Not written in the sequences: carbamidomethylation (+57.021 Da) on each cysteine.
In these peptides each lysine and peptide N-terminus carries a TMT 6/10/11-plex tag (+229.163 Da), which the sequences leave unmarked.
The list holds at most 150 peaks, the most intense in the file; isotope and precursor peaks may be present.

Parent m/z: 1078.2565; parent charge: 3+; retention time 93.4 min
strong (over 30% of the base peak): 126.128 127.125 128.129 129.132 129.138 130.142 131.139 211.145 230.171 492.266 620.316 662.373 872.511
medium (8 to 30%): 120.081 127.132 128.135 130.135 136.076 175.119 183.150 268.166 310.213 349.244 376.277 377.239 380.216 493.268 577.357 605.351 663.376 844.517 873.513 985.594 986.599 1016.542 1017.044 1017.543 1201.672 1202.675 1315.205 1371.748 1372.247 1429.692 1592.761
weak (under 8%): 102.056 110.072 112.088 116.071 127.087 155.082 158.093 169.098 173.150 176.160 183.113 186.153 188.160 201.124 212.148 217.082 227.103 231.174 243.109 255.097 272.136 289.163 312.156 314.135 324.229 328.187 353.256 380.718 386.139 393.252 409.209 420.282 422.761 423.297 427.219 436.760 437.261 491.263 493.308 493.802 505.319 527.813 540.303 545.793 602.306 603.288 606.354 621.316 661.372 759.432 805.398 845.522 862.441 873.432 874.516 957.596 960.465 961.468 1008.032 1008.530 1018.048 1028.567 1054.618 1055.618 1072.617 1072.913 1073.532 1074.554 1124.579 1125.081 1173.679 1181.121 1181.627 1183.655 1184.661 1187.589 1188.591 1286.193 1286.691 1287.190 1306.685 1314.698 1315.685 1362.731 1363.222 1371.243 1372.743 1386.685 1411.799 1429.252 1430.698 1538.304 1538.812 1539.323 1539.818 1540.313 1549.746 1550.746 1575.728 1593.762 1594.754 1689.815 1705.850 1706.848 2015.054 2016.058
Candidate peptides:
#1 FDLGPLLSEPLVLYNQNLSNRPSFNR - 99%
PTMs: only the fixed ones | Formula: C144[13C]4H231N38[15N]O42 | Error: +7.2 ppm | Matched intensity: 87% | Source protein: Myozenin-1 (Myoz1, Q9JK37) | Position in protein: 242-267 | Precursor neutral mass: 3231.748 Da | Stretches of unproven order: P10-L11, V12-L13, Y14-N17, L18-R21, P22-F24
Ions assigned: {"102.056": "E immonium", "112.088": "R-NH3 immonium", "120.081": "F immonium", "126.128": "reporter", "127.087": "GP-CO internal", "127.125": "reporter", "127.132": "reporter", "128.129": "reporter", "128.135": "reporter", "129.132": "reporter", "129.138": "reporter", "130.135": "reporter", "130.142": "reporter", "131.139": "reporter", "136.076": "Y immonium", "155.082": "GP internal", "158.093": "y1-NH3", "175.119": "y1", "183.113": "LS-H2O internal", "183.150": "PL-CO internal", "201.124": "LS internal", "211.145": "PL internal", "212.148": "PL internal M+1", "217.082": "SE internal", "227.103": "EP internal", "230.171": "tag ion", "231.174": "tag ion M+1", "243.109": "NQ internal", "268.166": "LGP internal", "272.136": "y2-NH3", "289.163": "y2", "310.213": "PLV internal", "314.135": "SEP internal", "324.229": "PLL internal", "349.244": "a1", "377.239": "b1", "423.297": "PLVL internal", "427.219": "LSEP internal", "492.266": "b2", "493.268": "b2 M+1", "540.303": "PLLSE internal", "545.793": "y9²⁺", "577.357": "a3", "602.306": "y5-H2O", "603.288": "y5-NH3", "605.351": "b3", "606.354": "b3 M+1", "620.316": "y5", "621.316": "y5 M+1", "662.373": "b4", "663.376": "b4 M+1", "759.432": "b5", "805.398": "y13²⁺", "844.517": "a6", "845.522": "a6 M+1", "872.511": "b6", "873.432": "y7-NH3", "873.513": "b6 M+1", "874.516": "b6 M+2", "957.596": "a7", "960.465": "y8-NH3", "961.468": "y8-NH3 M+1", "985.594": "b7", "986.599": "b7 M+1", "1008.032": "y17-NH3²⁺", "1008.530": "y17-NH3²⁺ M+1", "1016.542": "y17²⁺", "1017.044": "y17²⁺ M+1", "1017.543": "y17²⁺ M+2", "1018.048": "y17²⁺ M+3", "1054.618": "b8-H2O", "1055.618": "b8-H2O M+1", "1072.617": "b8", "1124.579": "y19²⁺", "1125.081": "y19²⁺ M+1", "1173.679": "a9", "1181.121": "y20²⁺", "1181.627": "y20²⁺ M+1", "1183.655": "b9-H2O", "1184.661": "b9-H2O M+1", "1187.589": "y10-NH3", "1188.591": "y10-NH3 M+1", "1201.672": "b9", "1202.675": "b9 M+1", "1286.193": "y22²⁺", "1286.691": "y22²⁺ M+1", "1287.190": "y22²⁺ M+2", "1314.698": "y23²⁺", "1315.205": "y23²⁺ M+1", "1362.731": "y24-NH3²⁺", "1363.222": "y24-NH3²⁺ M+1", "1371.243": "y24²⁺", "1371.748": "y24²⁺ M+1", "1372.247": "y24²⁺ M+2", "1372.743": "y24²⁺ M+3", "1411.799": "b11", "1429.692": "y12-NH3", "1430.698": "y12-NH3 M+1", "1592.761": "y13-NH3", "1593.762": "y13-NH3 M+1", "1594.754": "y13-NH3 M+2", "1705.850": "y14-NH3", "1706.848": "y14-NH3 M+1", "2015.054": "y17-NH3", "2016.058": "y17-NH3 M+1"}

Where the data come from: The biological material was derived from Mus musculus. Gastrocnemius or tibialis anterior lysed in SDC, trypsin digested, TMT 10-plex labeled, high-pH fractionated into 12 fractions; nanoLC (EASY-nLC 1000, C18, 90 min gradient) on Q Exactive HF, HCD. Experimental condition: material: skeletal muscle. Protein digestion was performed with trypsin. Tandem mass spectra were obtained on Q Exactive HF.